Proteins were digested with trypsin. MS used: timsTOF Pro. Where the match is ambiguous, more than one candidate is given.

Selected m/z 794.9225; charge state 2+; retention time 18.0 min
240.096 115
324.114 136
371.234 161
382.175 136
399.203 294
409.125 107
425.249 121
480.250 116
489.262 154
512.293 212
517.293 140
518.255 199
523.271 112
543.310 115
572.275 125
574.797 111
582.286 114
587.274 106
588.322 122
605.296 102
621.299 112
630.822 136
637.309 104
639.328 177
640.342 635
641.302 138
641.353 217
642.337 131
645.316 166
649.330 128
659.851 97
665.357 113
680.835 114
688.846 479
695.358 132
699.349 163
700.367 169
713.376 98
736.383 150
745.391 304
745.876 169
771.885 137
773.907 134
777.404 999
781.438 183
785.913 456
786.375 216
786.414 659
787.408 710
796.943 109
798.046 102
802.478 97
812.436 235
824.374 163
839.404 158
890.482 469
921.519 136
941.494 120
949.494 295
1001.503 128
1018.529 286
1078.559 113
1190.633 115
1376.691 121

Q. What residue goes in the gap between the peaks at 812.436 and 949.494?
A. It works out to 137.058, which fits histidine (H) (residue mass 137.059).

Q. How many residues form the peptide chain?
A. Its length is 13 residues.

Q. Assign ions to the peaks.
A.
mz,ion
399.203,y3
512.293,y4
640.342,y5
777.404,y6
890.482,y7
1018.529,y8
1376.691,y11
688.846,y11 2+
745.391,y12 2+
812.436,b7
949.494,b8
1190.633,b10
382.175,y3-NH3
1001.503,y8-NH3
736.383,y12-H2O 2+
699.349,b12-NH3 2+
785.913,parent-H2O 2+
786.414,parent-NH3 2+

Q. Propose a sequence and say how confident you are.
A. VLTQEQLHQLHSR [99%]

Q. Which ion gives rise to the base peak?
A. The ion at m/z 777.404 is y6, corresponding to the last 6 residues (HQLHSR), charge 1+.

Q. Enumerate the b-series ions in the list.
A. b7, b8 and b10.